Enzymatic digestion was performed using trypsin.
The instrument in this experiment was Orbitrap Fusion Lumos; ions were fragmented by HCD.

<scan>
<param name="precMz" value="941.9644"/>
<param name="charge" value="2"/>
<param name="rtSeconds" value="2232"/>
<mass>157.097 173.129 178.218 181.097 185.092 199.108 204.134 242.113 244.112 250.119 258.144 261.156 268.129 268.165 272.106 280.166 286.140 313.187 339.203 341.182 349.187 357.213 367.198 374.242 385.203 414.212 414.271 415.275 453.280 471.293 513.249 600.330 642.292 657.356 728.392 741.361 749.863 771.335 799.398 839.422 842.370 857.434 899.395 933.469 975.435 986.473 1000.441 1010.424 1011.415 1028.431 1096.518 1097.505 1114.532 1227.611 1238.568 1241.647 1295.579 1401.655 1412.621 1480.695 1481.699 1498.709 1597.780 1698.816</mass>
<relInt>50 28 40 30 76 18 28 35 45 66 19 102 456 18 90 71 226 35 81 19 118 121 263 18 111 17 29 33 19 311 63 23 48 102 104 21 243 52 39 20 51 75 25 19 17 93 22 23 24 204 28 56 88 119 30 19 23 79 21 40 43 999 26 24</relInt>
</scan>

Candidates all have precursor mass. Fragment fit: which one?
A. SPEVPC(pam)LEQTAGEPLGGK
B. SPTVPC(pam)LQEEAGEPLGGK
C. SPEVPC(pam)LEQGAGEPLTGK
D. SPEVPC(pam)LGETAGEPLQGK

Which one? B, SPTVPC(pam)LQEEAGEPLGGK.

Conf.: highly likely
Interpreted peaks: 204.134 y2, 261.156 y3, 374.242 y4, 471.293 y5, 600.330 y6, 657.356 y7, 728.392 y8, 857.434 y9, 986.473 y10, 1114.532 y11, 1227.611 y12, 1401.655 y13, 1498.709 y14, 749.863 y14++, 1597.780 y15, 799.398 y15++, 1698.816 y16, 185.092 b2, 286.140 b3, 385.203 b4, 1412.621 b13, 357.213 y4-NH3, 839.422 y9-H2O, 1096.518 y11-H2O, 1097.505 y11-NH3, 1480.695 y14-H2O, 1481.699 y14-NH3, 741.361 y14-NH3++, 268.129 b3-H2O, 367.198 b4-H2O, 157.097 a2, 258.144 a3, 181.097 int PT-H2O, 199.108 int PT, 244.112 int PC(pam)-CO, 268.165 int PLG, 272.106 int PC(pam), 513.249 int PC(pam)LQ, 642.292 int PC(pam)LQE, 771.335 int PC(pam)LQEE